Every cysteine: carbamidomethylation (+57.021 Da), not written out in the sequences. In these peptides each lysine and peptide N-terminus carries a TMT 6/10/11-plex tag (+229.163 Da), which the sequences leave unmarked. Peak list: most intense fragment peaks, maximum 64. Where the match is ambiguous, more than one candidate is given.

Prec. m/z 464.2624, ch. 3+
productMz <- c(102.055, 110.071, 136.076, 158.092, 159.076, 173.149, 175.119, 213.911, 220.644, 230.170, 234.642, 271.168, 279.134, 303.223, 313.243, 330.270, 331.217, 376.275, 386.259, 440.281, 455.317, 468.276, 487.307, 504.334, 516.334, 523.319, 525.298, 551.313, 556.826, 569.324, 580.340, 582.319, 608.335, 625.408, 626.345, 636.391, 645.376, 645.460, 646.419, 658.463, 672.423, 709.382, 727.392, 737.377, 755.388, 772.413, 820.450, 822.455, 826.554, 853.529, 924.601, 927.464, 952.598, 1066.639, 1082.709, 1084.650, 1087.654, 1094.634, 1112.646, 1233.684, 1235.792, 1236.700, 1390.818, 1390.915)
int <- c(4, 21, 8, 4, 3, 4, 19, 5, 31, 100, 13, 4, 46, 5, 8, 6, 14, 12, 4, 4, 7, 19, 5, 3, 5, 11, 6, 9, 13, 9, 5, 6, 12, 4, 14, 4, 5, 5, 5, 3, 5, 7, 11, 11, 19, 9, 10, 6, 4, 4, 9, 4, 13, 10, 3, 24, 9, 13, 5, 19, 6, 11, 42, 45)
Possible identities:
* THTGEKPY 0.99
Mods: only the fixed ones | Chemical formula: C57[13C]8H101N13[15N]2O18 | Theoretical neutral mass: 1389.7658 Da | Share of listed intensity explained: 51% | Backbone bonds with an ion: 6 of 7 | Measured neutral mass: 1389.765 Da | Cleavage: one end was not made by the enzyme
Assigned peaks: 279.13: y2 | 636.39: y3 | 822.46: y5 | 331.22: b1 | 468.28: b2 | 234.64: b2++ | 569.32: b3 | 626.35: b4 | 755.39: b5 | 1112.65: b6 | 556.83: b6++ | 551.31: b3-H2O | 608.34: b4-H2O | 737.38: b5-H2O | 1094.63: b6-H2O | 303.22: a1 | 440.28: a2 | 727.39: a5 | 1084.65: a6 | 645.38: int. TGEK | 102.06: imm E | 110.07: imm H | 136.08: imm Y | 230.17: whole tag

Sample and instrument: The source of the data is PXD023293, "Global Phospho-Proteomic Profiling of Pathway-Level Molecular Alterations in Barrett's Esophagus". The analysed material came from Homo sapiens. The proteins underwent trypsin digestion. Data acquired on Q Exactive HF-X. Fragment m/z values are singly charged equivalents where a charge could be assigned, and as recorded otherwise.